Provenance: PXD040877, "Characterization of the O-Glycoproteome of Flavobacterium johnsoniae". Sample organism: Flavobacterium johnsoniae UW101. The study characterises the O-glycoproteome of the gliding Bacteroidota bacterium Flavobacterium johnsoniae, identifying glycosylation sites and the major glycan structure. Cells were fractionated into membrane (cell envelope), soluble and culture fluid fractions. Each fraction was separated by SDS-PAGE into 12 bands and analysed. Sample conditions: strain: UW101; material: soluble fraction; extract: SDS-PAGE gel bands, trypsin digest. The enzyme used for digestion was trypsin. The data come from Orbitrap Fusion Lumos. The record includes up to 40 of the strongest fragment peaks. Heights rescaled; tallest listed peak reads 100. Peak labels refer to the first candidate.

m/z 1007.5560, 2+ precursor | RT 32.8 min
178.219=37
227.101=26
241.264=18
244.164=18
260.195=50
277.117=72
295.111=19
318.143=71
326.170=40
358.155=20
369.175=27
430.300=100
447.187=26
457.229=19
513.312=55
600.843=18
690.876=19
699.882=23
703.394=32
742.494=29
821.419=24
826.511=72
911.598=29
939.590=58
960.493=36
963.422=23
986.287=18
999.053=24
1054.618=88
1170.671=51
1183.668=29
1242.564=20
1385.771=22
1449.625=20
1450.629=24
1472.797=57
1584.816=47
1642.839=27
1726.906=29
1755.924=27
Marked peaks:
m/z 260.195: y2
m/z 430.300: y4
m/z 513.312: b4
m/z 690.876: b12-H2O²⁺
m/z 699.882: b12²⁺
m/z 703.394: y7
m/z 821.419: b15²⁺
m/z 826.511: b7
m/z 911.598: a8
m/z 939.590: b8
m/z 960.493: y9
m/z 999.053: parent-NH3²⁺
m/z 1054.618: b9
m/z 1183.668: b10
m/z 1584.816: b14
Peptide call: KRLDTVLIDEQSADGLLK
Match confidence: 99%
Modified residues: none
Formula: C87H152N24O30
Calculated monoisotopic mass: 2013.1106 Da
Precursor error: -6.5 ppm
Matched intensity: 48%
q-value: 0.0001
Organism: Flavobacterium johnsoniae
Residues the ladder does not order: K1-D4, T5-L7, A13-D14, L17-K18